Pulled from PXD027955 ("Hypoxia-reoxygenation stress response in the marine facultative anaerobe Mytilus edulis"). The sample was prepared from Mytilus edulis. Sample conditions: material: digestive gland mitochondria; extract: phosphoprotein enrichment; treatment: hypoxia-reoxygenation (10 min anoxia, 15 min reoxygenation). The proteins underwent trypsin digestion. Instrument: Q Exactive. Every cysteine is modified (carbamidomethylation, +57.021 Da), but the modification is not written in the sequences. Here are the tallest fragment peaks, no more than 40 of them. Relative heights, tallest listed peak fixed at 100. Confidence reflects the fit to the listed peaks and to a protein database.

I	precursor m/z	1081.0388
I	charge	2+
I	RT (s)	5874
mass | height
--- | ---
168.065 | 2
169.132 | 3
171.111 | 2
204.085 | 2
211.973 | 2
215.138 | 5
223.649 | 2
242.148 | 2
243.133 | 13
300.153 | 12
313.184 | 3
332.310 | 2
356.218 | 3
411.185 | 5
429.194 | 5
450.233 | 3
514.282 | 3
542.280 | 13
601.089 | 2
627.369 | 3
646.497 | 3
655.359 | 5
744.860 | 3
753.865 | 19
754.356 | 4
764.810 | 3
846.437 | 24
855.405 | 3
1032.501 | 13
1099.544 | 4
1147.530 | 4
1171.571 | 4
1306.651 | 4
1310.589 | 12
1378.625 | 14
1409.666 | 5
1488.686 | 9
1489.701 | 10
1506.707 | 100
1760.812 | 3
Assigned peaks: y8 846.437, y10 1032.501, y11 1147.530, y12 1310.589, y13 1409.666, y14 1506.707, y14(2+) 753.865, b2 243.133, b3 356.218, b5 542.280, b6 655.359, y14-H2O 1488.686, y14-NH3 1489.701, y14-H2O(2+) 744.860, a2 215.138, a5 514.282, a6 627.369, int(GI) 171.111, int(LEG) 300.153
First choice: ELLEGIPVYDADGNRVGESK
Reliability: 90%
PTMs: none | Formula: C93H149N25O34 | Matched intensity: 77% | Bond coverage: 9 of 19 | Precursor neutral mass: 2160.063 Da